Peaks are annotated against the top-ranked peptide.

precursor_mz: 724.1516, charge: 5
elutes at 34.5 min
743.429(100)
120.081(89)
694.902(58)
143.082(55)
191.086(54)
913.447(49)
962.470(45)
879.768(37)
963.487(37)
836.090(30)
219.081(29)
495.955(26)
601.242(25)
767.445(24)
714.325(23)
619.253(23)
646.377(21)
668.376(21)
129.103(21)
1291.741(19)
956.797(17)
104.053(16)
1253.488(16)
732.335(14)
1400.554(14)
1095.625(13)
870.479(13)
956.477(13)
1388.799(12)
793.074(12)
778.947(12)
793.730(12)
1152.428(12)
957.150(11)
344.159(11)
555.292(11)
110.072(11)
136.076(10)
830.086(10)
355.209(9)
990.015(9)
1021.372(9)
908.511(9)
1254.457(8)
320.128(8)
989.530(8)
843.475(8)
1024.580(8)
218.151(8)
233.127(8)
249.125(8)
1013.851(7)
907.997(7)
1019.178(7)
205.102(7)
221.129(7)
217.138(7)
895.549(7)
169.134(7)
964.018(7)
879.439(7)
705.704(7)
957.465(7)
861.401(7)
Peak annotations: 218.151 -> y2 +AK | 355.209 -> y3 +H | 555.292 -> y5 +AE | 668.376 -> y6 +I | 767.445 -> y7 +V | 895.549 -> y8 +K | 1024.580 -> y9 +E | 1095.625 -> y10 +A | 1291.741 -> y12 +PV | 646.377 -> y12^2 | 1388.799 -> y13 +P | 694.902 -> y13^2 | 743.429 -> y14^2 +P | 495.955 -> y14^3 | 778.947 -> y15^2 +A | 843.475 -> y16^2 +E | 907.997 -> y17^2 +E | 989.530 -> y18^2 +Y | 705.704 -> y19^3 +H | 793.074 -> y21^3 +FD | 836.090 -> y22^3 +E | 879.768 -> y23^3 +M | 913.447 -> y24^3 +T | 962.470 -> y25^3 +F | 1019.178 -> y27^3 +GL | 219.081 -> b2 +SM | 320.128 -> b3 +T | 619.253 -> b7 | 732.335 -> b8 +L | 129.103 -> y1-H2O | 601.242 -> b7-H2O | 714.325 -> b8-H2O | 861.401 -> b9-H2O | 191.086 -> a2 | 221.129 -> internal-FT-CO | 249.125 -> internal-FT | 344.159 -> internal-TGGQ | 104.053 -> Imm-M | 110.072 -> Imm-H | 120.081 -> Imm-F | 136.076 -> Imm-Y
Candidate: SMTGGQGLFTMEFDHYEEAPPPVAEKVIAEHAK [0.99]
Mods: none
Molecular formula: C161H242N40O51S2
Mass error: +5.6 ppm
Matched intensity: 75%
Cleavages seen: 25 of 32
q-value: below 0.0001
Protein match: Elongation factor G (DVU_0881, Q72DP8)
Position in protein: 651-683
Taxon: Nitratidesulfovibrio vulgaris

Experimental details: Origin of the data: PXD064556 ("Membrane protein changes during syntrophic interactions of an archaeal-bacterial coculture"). Species listed for the study: Nitratidesulfovibrio vulgaris str. Hildenborough and Methanococcus maripaludis S2. Sample details: material: whole cells; medium: CCMA medium, anaerobic, 37 °C; time: stationary phase. The protein sample was treated with trypsin for digestion. Acquisition details: instrument Orbitrap Exploris 480, fragmentation HCD.